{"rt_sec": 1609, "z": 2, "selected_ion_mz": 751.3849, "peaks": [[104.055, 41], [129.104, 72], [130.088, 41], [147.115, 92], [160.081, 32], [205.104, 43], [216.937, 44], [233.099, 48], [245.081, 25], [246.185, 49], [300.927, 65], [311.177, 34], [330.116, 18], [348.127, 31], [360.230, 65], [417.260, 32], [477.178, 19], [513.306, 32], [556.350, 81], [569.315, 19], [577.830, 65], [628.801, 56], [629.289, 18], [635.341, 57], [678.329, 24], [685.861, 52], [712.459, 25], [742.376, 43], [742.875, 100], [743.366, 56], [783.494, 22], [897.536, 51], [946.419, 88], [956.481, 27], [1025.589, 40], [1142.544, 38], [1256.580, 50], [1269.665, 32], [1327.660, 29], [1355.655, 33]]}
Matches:
#1 MTDEQNARPVNVK, 99%
PTMs: none; Elemental formula: C61H104N20O22S; Theoretical neutral mass: 1500.7355 Da; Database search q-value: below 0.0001; Taxon: Leuconostoc gelidum
Peak labels:
mz,ion
104.055,Imm-M
129.104,y1-H2O+
130.088,y1-NH3+
147.115,y1+
205.104,a2+
233.099,b2+
245.081,DE internal
246.185,y2+
311.177,PVN internal
330.116,b3-H2O+
348.127,b3+
360.230,y3+
477.178,b4+
513.306,y9++
556.350,y5+
569.315,y10-NH3++
577.830,y10++
628.801,b11++
635.341,y11++
678.329,b12++
685.861,y12++
712.459,y6+
742.376,parent-H2O++
742.875,parent-NH3++
783.494,y7+
897.536,y8+
946.419,b8+
1025.589,y9+
1142.544,b10+
1256.580,b11+
1269.665,y11+
1327.660,a12+
1355.655,b12+

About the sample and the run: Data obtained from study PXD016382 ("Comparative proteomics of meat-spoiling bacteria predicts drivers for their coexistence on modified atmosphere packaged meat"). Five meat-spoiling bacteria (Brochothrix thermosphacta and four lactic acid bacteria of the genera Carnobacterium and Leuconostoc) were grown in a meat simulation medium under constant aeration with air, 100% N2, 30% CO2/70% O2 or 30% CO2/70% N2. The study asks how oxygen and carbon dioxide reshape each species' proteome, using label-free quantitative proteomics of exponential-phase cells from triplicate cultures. Conditions of this sample: material: bacterial cells; medium: meat simulation medium; time: exponential growth phase. Digest: trypsin. Mass spectrometer: Q Exactive HF-X. Fragmentation method: HCD.